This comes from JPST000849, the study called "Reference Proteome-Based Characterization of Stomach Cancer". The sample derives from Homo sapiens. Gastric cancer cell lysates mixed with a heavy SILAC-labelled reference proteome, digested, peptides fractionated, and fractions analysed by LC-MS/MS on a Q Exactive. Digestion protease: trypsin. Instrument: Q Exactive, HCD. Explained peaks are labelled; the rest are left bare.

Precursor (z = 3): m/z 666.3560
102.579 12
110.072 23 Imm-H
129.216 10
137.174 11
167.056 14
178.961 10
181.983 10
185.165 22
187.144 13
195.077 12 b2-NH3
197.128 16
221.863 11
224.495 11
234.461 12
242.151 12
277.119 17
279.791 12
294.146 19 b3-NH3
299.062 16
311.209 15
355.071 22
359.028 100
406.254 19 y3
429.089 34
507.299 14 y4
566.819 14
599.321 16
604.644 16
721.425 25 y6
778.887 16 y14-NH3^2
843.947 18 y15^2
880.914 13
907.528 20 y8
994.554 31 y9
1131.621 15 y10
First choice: NPVLQQDAHSSVTITPQR[Label:13C(6)], 0.90
Mods: a heavy SILAC label on R18; Molecular formula: C78[13C]6H139N27O29; Calculated monoisotopic mass: 1996.0433 Da; Precursor error: +1.4 ppm; Intensity explained: 33%; Bonds covered: 7 of 17; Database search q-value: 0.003